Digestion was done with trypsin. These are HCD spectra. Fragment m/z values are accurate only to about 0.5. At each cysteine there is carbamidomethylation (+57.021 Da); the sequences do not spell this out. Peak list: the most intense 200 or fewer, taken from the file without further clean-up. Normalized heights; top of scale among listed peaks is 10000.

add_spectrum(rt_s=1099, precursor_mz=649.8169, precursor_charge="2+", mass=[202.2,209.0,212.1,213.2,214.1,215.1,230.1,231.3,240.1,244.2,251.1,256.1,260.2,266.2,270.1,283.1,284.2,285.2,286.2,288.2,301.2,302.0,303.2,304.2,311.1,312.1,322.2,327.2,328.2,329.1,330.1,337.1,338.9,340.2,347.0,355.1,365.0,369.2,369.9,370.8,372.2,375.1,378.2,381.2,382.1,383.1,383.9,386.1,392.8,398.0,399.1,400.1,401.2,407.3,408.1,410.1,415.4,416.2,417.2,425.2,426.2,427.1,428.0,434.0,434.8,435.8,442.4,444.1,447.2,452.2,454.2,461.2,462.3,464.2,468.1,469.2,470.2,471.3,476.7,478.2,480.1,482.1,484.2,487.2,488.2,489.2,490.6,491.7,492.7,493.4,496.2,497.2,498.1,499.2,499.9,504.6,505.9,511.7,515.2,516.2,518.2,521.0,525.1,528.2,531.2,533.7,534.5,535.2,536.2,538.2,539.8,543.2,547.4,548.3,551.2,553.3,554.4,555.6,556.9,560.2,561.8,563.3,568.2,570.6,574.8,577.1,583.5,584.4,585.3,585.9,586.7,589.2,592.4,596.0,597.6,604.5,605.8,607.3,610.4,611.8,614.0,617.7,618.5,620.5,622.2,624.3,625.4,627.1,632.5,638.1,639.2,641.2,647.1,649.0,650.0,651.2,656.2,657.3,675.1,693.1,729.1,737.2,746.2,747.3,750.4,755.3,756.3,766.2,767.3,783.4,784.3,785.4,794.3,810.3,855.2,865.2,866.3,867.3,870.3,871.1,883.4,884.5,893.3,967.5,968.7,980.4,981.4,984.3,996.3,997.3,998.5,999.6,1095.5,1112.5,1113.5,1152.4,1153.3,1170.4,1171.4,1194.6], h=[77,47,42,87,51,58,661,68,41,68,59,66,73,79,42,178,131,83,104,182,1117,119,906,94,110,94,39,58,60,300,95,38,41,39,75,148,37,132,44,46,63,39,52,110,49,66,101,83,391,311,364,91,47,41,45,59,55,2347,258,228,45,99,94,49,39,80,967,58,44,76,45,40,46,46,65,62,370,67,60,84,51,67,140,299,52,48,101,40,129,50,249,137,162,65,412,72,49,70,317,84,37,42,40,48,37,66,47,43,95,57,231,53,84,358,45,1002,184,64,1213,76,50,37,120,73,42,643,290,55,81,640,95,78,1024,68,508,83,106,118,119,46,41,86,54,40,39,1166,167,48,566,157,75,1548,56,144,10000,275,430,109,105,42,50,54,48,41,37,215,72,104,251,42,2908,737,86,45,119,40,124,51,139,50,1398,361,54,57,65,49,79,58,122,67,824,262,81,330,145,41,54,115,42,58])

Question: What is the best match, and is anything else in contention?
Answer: DANDVCAHIRK
Confidence in the match: 99%

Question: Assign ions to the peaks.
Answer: 784.3 y6; 416.2 y3 or b4; 641.2 p-18^2; 883.4 y7; 556.9 y9^2; 624.3 y5; 301.2 b3; 592.4 y10^2; 553.3 y4; 442.4 y7^2 or b8^2; 303.2 y2; 998.5 y8; 785.4 y6 iso1; 499.9 y8^2; 392.8 y6^2; 884.5 y7 iso1; 1112.5 y9; 515.2 b5; 398.0 b4-18; 487.2 a5; 583.5 y10-18^2; 999.6 y8 iso1; 767.3 y6-17; 554.4 y4 iso1; 283.1 b3-18; 625.4 y5 iso1; 1113.5 y9 iso1; 996.3 b9; 675.1 b6; 286.2 y2-17; 516.2 b5 iso1; 997.3 b9 iso1

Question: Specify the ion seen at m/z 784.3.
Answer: The ion observed at m/z 784.3 is y6. It represents the last 6 residues (CAHIRK), charge 1+.